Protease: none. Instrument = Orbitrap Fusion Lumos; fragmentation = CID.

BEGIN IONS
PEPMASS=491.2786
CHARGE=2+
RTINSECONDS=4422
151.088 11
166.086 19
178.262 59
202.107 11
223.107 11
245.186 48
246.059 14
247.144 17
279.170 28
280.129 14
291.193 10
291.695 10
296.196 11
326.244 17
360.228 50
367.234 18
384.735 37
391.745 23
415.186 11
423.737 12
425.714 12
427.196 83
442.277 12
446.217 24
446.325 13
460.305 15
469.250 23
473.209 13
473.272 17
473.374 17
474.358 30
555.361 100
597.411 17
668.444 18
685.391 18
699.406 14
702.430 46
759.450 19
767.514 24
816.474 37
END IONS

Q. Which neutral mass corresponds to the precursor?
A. 980.543 Da = 2 × (m/z − 1.00728).

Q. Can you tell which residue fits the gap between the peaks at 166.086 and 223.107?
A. Between the peaks lies a gap of 57.021, matching glycine (G), for which the residue mass is 57.021.

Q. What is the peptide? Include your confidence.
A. RTALIFGGF (prob. 0.99)

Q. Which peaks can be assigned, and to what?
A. {"y1": 166.086, "y2": 223.107, "y3": 280.129, "y4": 427.196, "b4": 442.277, "b5": 555.361, "b6": 702.430, "b7": 759.450, "b8": 816.474}

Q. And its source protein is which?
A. Small integral membrane protein 20 (SMIM20, Q8N5G0), residues 6 to 14.

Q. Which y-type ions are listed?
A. y1, y2, y3 and y4.

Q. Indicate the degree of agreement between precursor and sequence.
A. Error -1.7 ppm vs. calculated m/z 491.2795.